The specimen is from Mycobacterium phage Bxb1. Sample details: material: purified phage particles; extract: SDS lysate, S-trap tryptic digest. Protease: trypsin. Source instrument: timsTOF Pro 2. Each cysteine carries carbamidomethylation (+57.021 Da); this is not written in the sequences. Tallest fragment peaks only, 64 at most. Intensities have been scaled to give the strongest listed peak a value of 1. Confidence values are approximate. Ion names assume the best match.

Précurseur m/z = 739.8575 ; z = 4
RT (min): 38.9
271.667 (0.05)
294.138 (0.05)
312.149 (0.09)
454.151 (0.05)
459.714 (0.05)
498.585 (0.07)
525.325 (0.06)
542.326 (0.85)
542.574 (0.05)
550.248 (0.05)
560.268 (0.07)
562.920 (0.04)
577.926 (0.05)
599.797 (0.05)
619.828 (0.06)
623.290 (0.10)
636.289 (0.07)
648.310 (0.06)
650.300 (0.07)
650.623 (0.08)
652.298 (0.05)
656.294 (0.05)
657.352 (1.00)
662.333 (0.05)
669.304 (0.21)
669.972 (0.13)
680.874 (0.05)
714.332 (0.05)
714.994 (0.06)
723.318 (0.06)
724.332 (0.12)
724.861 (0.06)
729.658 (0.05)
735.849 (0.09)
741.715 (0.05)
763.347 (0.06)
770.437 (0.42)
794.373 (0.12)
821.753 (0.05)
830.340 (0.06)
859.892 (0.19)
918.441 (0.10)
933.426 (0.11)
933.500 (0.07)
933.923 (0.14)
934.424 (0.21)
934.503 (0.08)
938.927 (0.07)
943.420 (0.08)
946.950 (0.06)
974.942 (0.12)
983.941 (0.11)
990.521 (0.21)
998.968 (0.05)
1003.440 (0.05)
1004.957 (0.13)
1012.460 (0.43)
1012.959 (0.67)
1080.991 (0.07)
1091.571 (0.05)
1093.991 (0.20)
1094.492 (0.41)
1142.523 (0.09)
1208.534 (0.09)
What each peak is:
  542.326 y5
  271.667 y5(2+)
  657.352 y6
  770.437 y7
  933.500 y8
  990.521 y9
  1091.571 y10
  619.828 y11(2+)
  830.340 b8
  943.420 b9
  1142.523 b11
  794.373 b15(2+)
  859.892 b16(2+)
  933.426 b17(2+)
  983.941 b18(2+)
  656.294 b18(3+)
  1012.460 b19(2+)
  1093.991 b20(2+)
  729.658 b20(3+)
  974.942 b18-18(2+)
  1003.440 b19-18(2+)
  933.923 b17(2+) isotope
  934.424 b17(2+) 2nd isotope
  1012.959 b19(2+) isotope
  1094.492 b20(2+) isotope
Ranked matches:
1) GFSADHSQIAQTKDTMFTGYLDPVQAK [90%]
Modified residues: none
Share of listed intensity explained: 68%
Organism: Mycobacterium phage
Precursor neutral mass: 2955.401 Da
Residues whose order the peaks leave open: G1-Q8, A10-Q11, T12-T15, P23-K27